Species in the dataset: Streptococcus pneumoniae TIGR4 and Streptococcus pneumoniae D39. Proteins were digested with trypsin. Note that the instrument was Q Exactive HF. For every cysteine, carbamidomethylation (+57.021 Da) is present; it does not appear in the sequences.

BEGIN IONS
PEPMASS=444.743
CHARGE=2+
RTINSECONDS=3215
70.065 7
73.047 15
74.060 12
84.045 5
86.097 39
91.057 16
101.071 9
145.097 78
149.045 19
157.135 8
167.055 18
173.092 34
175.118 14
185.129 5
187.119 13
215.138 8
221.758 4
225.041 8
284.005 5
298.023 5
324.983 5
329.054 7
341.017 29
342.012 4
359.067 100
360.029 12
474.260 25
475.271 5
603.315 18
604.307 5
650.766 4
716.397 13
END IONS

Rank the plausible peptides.
TALEDALR
Reliability: confident, 98%
Not ruled out: none close

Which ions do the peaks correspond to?
175.118,y1 +R
474.260,y4 +DAL
603.315,y5 +E
716.397,y6 +L
173.092,b2 +TA
74.060,a1
145.097,a2
157.135,int(AL-CO)
185.129,int(AL)
84.045,immonium E-H2O
86.097,immonium L/I

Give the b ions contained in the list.
b2.

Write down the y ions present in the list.
y1, y4, y5 and y6.

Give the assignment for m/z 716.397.
That peak, m/z 716.397, is y6: the last 6 residues (LEDALR), charge 1+.

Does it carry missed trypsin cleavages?
No site was missed.